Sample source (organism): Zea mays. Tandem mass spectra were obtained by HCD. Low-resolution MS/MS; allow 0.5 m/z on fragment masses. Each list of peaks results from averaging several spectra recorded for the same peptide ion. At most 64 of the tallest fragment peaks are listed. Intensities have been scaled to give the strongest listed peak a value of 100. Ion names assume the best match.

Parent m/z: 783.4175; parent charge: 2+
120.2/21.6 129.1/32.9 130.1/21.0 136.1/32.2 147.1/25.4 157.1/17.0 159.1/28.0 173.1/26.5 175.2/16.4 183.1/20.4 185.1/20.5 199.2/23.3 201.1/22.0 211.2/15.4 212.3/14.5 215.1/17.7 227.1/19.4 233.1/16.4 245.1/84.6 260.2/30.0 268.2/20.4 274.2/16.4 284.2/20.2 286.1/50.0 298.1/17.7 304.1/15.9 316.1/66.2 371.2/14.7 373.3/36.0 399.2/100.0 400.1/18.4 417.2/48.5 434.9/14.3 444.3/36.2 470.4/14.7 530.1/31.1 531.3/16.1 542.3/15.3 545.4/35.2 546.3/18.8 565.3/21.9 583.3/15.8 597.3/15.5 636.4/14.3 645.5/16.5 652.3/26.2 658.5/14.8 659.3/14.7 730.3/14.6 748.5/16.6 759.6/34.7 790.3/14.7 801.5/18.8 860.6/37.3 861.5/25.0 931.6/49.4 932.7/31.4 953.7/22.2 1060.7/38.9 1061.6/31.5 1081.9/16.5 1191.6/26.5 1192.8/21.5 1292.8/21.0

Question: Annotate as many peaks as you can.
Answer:
147.1  y(1) +K
260.2  y(2) +L
373.3  y(3) +L
444.3  y(4) +A
545.4  y(5) +T
658.5  y(6) +L
759.6  y(7) +T
860.6  y(8) +T
931.6  y(9) +A
1060.7  y(10) +E
1191.6  y(11) +M
1292.8  y(12) +T
274.2  b(3) +AMA
129.1  y(1)-H2O
185.1  b(2)-H2O
175.2  a(2)
861.5  y(8)+i
932.7  y(9)+i
1061.6  y(10)+i
1192.8  y(11)+i

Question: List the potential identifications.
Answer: AMATMEATTLTALLK (0.99)

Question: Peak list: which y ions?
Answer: y1, y2, y3, y4, y5, y6, y7, y8, y9, y10, y11 and y12.

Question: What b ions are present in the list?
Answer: b3.

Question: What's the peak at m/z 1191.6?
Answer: That's y(11) at m/z 1191.6, in other words the last 11 residues (MEATTLTALLK), charge 1+.